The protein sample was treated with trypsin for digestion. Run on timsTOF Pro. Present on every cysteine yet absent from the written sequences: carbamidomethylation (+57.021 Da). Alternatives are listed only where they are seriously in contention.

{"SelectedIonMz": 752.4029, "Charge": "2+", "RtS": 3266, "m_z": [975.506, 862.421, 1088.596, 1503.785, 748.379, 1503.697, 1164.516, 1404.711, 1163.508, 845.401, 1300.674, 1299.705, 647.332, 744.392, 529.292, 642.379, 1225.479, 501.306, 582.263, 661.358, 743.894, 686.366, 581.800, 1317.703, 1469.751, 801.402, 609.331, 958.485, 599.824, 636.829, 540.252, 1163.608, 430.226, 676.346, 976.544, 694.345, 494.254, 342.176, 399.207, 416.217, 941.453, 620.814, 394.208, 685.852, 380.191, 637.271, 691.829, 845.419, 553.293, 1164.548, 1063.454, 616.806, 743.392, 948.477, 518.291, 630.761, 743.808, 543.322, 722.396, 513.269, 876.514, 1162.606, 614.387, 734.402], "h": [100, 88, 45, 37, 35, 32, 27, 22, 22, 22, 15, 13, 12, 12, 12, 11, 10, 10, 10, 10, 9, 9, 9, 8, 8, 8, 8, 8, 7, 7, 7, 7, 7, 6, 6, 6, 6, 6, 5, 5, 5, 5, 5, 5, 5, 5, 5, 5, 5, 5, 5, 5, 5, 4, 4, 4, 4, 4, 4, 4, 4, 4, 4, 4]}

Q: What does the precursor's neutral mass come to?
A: Using (m/z − 1.00728) × 2, the mass is 1502.791 Da.

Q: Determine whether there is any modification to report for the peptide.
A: Modifications to report: none.

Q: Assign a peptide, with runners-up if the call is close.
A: {"VSTQLLNTELTER": "near certain"}

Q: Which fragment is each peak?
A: y4 518.291, y5 +E 647.332, y6 +T 748.379, y7 +N 862.421, y8 +L 975.506, y9 +L 1088.596, y11 +TQ 1317.703, y12 +S 1404.711, b4 416.217, b5 +L 529.292, b6 +L 642.379, y7-NH3 845.401, y8-NH3 958.485, y10-H2O^2 599.824, y11-NH3 1300.674, y12-NH3^2 694.345, a6 614.387, precursor-H2O^2 743.392, precursor-NH3^2 743.894, precursor 1503.785, int. STQL 430.226, precursor-NH3^2 iso1 744.392